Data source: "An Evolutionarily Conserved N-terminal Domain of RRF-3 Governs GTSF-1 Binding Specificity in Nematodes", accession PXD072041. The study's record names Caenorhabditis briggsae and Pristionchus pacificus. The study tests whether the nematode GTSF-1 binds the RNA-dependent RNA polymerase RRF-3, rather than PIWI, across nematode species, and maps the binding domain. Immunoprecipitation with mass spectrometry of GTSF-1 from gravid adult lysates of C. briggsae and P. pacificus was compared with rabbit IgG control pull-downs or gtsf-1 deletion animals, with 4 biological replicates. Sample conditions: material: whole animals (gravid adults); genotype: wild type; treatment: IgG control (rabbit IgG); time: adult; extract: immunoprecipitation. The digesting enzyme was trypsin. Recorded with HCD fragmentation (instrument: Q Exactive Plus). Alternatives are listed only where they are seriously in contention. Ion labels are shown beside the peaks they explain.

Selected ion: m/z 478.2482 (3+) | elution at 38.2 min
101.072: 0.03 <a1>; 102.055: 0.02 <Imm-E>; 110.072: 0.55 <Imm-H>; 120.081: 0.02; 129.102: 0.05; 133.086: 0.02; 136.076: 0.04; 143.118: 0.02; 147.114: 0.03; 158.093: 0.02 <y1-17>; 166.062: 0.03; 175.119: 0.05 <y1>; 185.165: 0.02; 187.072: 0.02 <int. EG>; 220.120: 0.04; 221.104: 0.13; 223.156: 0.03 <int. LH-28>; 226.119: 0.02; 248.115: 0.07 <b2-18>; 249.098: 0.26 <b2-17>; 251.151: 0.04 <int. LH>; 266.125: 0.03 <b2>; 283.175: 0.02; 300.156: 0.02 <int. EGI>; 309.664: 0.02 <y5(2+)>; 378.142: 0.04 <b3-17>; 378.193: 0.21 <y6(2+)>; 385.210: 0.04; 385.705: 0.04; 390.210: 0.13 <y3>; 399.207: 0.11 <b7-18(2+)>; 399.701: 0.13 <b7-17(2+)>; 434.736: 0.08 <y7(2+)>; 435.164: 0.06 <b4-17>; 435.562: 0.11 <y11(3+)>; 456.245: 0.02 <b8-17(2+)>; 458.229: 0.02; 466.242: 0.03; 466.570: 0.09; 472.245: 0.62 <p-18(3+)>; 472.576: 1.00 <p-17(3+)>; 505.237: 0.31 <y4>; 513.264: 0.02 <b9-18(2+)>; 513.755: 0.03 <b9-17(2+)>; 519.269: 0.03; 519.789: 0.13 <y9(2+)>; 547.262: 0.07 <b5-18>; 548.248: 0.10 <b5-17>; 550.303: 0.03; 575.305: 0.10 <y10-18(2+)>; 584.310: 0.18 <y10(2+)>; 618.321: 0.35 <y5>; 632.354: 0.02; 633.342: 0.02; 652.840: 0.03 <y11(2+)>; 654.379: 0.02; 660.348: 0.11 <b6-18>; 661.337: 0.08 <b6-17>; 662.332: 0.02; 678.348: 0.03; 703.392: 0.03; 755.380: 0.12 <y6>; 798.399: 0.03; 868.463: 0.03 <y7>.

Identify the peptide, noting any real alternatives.
#1 QHEGILHIDQSR (prob. 99%)